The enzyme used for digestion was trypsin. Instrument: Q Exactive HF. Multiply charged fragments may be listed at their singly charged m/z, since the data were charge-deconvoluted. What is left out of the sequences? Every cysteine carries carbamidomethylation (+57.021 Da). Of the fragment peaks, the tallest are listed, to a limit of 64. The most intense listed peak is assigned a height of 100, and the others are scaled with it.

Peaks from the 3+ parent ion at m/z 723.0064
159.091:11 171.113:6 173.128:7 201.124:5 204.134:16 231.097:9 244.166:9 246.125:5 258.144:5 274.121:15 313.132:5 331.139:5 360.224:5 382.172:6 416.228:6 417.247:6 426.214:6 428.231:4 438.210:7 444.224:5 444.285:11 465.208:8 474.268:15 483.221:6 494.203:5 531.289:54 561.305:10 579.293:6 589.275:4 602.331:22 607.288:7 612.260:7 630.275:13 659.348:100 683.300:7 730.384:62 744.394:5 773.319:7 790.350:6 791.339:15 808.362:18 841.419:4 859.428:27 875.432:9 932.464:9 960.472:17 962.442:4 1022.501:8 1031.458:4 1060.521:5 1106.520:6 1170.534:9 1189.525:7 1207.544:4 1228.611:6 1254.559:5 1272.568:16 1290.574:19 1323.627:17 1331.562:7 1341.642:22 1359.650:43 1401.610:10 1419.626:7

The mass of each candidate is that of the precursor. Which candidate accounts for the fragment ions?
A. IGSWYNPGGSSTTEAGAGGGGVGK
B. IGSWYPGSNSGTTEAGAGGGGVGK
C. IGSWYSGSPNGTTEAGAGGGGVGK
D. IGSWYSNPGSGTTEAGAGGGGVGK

Option D, IGSWYSNPGSGTTEAGAGGGGVGK. Ion types: b and y; matched: 15 for A, 16 for B, 15 for C and 18 for D.

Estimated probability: 99%
Peak annotations: 659.348: y9 | 730.384: y10 | 531.289: y7 | 1359.650: y17 | 859.428: y11 | 1341.642: y17-H2O | 602.331: y8 | 1290.574: b13-H2O | 808.362: b7 | 960.472: y12 | 204.134: y2 | 274.121: int(SW) | 791.339: b7-NH3 | 474.268: y6 | 159.091: W immonium | 231.097: int(TE) | 1419.626: b14-H2O | 607.288: b5 | 1189.525: b12-H2O | 416.228: a4 | 417.247: y5 | 171.113: b2 | 790.350: b7-H2O | 426.214: b4-H2O | 579.293: a5 | 494.203: int(GSWY) | 313.132: int(GSW-H2O) | 331.139: int(GSW) | 360.224: y4 | 246.125: int(SW-CO) | 444.224: b4 | 258.144: b3 | 1031.458: b10-H2O | 962.442: b9 | 1207.544: b12 | 841.419: y11-H2O | 589.275: b5-H2O